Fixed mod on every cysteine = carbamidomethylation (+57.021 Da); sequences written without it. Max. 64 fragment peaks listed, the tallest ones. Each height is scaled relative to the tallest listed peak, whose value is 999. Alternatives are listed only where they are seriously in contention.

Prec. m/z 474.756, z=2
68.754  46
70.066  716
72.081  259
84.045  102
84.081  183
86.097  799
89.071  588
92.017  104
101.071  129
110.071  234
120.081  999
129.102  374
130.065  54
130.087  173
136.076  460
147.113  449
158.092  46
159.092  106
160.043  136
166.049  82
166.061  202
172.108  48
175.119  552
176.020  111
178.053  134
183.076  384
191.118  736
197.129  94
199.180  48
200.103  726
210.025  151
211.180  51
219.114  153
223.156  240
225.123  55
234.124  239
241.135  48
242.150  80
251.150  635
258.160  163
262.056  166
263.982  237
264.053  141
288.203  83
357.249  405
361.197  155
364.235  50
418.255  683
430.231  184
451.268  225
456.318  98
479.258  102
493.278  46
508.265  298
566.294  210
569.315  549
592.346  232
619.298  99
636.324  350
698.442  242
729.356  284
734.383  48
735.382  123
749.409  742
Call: AQLQFWR - 99%
Formula: C45H65N13O10
Calculated mass: 947.4977 Da
Bonds covered: 5 of 6
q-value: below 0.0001
Taxon: Pseudomonas aeruginosa
Matched peaks:
- 84.045: immonium Q-NH3
- 86.097: immonium L/I
- 101.071: immonium Q
- 120.081: immonium F
- 158.092: y1-NH3
- 159.092: immonium W
- 172.108: a2
- 175.119: y1
- 183.076: b2-NH3
- 200.103: b2
- 361.197: y2
- 508.265: y3
- 619.298: y4-NH3
- 636.324: y4
- 749.409: y5
Likely interfering peptide: LHLEVPIK, 2+, precursor 474.80. Ions: y1 147.113, b2 251.150, y3 357.249, b3 364.235, y4 456.318, b4 493.278, b5 592.346, y6 698.442

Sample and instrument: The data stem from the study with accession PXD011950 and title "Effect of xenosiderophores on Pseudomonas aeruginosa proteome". Taxon: Pseudomonas aeruginosa PAO1. Recorded for this sample: strain: PAO1; material: cell lysate; medium: iron-starvation medium. Peptides were generated by digestion with trypsin. The instrument used was Q Exactive.